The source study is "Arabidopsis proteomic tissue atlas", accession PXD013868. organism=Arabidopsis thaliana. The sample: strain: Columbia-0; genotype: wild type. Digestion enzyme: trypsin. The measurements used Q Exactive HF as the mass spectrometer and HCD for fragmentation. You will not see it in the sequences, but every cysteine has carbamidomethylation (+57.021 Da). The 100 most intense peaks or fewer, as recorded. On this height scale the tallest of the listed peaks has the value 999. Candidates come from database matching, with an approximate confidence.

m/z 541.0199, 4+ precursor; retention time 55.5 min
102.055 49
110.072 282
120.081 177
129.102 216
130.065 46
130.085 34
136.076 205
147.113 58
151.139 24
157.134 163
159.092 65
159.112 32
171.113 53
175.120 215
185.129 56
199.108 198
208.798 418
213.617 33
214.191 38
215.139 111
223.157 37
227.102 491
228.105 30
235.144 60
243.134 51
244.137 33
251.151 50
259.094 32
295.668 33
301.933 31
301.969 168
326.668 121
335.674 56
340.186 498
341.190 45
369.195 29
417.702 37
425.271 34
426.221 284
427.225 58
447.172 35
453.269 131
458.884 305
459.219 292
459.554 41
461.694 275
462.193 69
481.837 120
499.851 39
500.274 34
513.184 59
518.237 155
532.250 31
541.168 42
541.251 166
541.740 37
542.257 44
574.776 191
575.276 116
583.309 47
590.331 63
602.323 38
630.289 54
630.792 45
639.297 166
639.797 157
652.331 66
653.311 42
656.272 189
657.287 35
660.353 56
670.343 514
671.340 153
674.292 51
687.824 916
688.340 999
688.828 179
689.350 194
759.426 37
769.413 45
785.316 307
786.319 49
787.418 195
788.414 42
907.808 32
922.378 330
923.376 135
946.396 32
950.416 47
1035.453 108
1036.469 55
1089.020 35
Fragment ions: y1 +R at 175.120, y3 +GH at 369.195, y4 +G at 426.221, y4²⁺ at 213.617, y6 +DD at 656.272, y7 +E at 785.316, y8 +H at 922.378, y8²⁺ at 461.694, y9 +I at 1035.453, y9²⁺ at 518.237, y10²⁺ +I at 574.776, y11²⁺ +E at 639.297, y12²⁺ +P at 687.824, y12³⁺ at 458.884, b4 at 500.274, b6 +TS at 688.340, b7 +V at 787.418, y11-H2O²⁺ at 630.289, b5-H2O at 583.309, b6-H2O at 670.343, b6-H2O²⁺ at 335.674, b7-H2O at 769.413, a2 at 214.191, a6 at 660.353, a7 at 759.426, PE-CO internal at 199.108, IE-CO internal at 215.139, IH-CO internal at 223.157, PE internal at 227.102, IE internal at 243.134, IH internal at 251.151, EE internal at 259.094, PEI internal at 340.186, EETS internal at 447.172, PEII internal at 453.269, PEIIH internal at 590.331, immonium E at 102.055, immonium H at 110.072, PE internal iso1 at 228.105, PEI internal iso1 at 341.190, y4 iso1 at 427.225, y12³⁺ iso1 at 459.219, y12³⁺ iso2 at 459.554, y8²⁺ iso1 at 462.193, y10²⁺ iso1 at 575.276, y11-H2O²⁺ iso1 at 630.792, y11²⁺ iso1 at 639.797, b6-H2O iso1 at 671.340, b6 iso1 at 689.350, y7 iso1 at 786.319, y8 iso1 at 923.376
Candidate: KIEETSVPEIIHEDDGGHR
Estimated confidence: 99%
Chemical formula: C91H145N27O34; Precursor mass error: +2.7 ppm; Cleavages seen: 12 of 18; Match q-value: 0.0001; Neutral mass: 2160.050 Da; Order not shown by the fragments: K1-E4, T5-S6, G17-H18